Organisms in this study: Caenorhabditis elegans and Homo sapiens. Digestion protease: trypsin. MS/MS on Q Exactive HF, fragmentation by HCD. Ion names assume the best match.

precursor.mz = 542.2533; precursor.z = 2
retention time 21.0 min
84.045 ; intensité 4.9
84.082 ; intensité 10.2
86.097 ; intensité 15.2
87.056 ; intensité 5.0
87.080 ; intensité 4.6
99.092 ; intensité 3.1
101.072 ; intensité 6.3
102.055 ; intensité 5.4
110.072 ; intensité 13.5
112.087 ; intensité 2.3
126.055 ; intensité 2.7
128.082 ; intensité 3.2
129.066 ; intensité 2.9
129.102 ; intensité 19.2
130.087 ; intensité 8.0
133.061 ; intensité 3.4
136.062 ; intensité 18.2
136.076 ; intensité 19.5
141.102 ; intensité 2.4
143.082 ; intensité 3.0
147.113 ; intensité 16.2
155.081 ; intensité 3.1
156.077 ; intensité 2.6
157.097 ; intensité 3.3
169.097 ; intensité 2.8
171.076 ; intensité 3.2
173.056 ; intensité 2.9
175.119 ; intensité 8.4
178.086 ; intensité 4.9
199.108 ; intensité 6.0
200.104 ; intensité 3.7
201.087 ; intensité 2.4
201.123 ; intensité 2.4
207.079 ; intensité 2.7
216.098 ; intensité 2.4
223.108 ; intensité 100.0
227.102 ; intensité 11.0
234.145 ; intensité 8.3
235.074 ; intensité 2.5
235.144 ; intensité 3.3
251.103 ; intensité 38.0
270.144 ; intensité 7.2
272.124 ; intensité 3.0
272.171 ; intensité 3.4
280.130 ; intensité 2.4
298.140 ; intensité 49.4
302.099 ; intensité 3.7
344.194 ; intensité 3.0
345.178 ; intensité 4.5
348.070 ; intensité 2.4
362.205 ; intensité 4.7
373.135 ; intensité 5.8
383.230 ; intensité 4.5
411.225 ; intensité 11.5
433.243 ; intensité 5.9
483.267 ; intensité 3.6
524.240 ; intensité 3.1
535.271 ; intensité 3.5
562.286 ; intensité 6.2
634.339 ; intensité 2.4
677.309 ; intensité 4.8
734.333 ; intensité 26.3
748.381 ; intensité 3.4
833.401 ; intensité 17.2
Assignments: imm K-NH3 = 84.082 | imm N = 87.056 | y1-H2O = 129.102 | y1-NH3 = 130.087 | y1 = 147.113 | b2-CH4SO = 171.076 | a2 = 207.079 | b2 = 235.074 | b3-CH4SO = 272.124 | y5 = 535.271 | y6 = 634.339 | y7 = 748.381
Interpretation: M[Oxidation]STNVSDSVK, fairly confident
Formula: C42H74N12O19S | Monoisotopic mass: 1082.4914 Da | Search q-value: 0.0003 | Protein's organism: Caenorhabditis elegans | Order not fixed by the main ion series: M1-S2, S6-V9